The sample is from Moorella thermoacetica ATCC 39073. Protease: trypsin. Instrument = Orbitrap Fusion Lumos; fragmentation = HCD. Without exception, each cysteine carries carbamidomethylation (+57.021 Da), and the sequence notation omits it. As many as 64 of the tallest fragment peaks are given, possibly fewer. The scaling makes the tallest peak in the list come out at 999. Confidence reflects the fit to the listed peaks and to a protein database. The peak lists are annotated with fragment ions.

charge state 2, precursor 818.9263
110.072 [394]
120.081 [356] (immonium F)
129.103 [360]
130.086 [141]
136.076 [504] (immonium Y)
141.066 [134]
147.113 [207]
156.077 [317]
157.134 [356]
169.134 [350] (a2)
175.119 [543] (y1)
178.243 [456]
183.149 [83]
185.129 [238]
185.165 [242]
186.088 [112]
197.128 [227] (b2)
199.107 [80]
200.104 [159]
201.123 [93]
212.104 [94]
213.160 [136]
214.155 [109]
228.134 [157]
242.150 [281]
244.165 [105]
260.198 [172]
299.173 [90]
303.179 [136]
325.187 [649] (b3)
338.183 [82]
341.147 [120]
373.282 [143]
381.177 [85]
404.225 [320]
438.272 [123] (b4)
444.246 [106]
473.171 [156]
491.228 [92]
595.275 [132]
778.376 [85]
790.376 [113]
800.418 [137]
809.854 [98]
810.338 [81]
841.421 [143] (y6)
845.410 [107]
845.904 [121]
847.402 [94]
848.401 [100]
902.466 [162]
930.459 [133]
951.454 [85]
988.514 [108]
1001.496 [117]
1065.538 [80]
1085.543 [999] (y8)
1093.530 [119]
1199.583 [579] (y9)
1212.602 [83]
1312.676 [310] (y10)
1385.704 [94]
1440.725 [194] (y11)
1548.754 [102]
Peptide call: PVQINPFYFQIDR
Estimated confidence: very high
Elemental formula: C78H113N19O20; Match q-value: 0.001; Neutral mass: 1635.838 Da; Residues whose order the peaks leave open: P1-V2, P6-F7, Y8-D12